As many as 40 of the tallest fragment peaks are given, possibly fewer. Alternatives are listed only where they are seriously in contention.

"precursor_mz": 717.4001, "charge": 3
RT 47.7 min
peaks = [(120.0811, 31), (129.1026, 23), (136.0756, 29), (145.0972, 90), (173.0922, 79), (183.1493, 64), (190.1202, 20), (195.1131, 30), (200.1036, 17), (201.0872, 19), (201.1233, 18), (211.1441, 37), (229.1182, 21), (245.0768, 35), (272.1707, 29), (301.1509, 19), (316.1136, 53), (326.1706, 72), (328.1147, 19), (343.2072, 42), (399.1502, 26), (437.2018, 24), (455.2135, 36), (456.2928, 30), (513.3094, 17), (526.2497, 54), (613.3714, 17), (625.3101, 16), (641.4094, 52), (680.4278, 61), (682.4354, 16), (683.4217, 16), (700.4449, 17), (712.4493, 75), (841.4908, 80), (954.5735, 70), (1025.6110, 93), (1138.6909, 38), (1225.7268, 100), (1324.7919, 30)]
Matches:
1. TAQPLDEAVSLAIEAGKIAPR (99%)
Mods: none | Share of listed intensity explained: 80% | Source protein: Elongation factor 2 (AA0117_g10212, A0A177DKK1) | Protein positions: 589-609 | Order taken from the database: T1-A2, P4-A8, G16-K17, P20-R21
Annotation: 272.1707 y2, 343.2072 y3, 456.2928 y4, 641.4094 y6, 712.4493 y7, 841.4908 y8, 954.5735 y9, 1025.6110 y10, 513.3094 y10^2, 1138.6909 y11, 1225.7268 y12, 613.3714 y12^2, 1324.7919 y13, 173.0922 b2, 301.1509 b3, 145.0972 a2, 183.1493 internal-PL-CO, 200.1036 internal-AQ, 201.0872 internal-EA, 201.1233 internal-SL, 211.1441 internal-PL, 229.1182 internal-LD, 245.0768 internal-DE, 316.1136 internal-DEA, 326.1706 internal-PLD, 455.2135 internal-PLDE, 526.2497 internal-PLDEA

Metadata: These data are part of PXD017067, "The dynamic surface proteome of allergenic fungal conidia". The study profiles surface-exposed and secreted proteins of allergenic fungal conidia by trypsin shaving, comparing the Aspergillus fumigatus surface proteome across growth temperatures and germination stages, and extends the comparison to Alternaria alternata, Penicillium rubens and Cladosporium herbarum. Protease for the digest: trypsin. What were the spectra measured on? Q Exactive.